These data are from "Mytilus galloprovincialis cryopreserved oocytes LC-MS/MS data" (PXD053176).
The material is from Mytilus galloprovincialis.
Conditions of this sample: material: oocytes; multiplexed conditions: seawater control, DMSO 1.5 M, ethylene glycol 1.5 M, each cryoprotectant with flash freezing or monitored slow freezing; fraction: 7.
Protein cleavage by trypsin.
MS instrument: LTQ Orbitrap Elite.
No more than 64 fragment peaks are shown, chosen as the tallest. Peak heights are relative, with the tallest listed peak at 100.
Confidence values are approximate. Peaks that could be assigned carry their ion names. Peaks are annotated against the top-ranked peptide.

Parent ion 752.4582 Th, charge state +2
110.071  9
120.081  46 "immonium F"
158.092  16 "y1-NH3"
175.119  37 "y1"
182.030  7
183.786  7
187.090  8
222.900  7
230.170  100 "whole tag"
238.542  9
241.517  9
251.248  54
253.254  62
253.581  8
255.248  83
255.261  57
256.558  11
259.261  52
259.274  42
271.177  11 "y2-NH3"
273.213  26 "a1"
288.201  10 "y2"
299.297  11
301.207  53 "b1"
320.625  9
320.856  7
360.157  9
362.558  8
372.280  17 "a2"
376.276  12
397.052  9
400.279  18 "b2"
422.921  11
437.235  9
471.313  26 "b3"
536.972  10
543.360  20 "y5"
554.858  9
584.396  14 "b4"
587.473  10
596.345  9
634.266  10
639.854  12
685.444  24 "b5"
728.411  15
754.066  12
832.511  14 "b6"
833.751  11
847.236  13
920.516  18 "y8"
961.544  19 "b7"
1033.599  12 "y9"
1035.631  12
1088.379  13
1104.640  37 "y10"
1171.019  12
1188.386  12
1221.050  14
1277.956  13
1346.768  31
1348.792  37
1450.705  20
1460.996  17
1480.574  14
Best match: [TMT6plex]-AVALTFEAAILR (prob. 99%)
Molecular formula: C67[13C]4H119N16[15N]O18
Precursor error: -0.3 ppm
Intensity explained: 39%
Bond coverage: 9 of 11
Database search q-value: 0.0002
Residues whose order the peaks leave open: A8-I10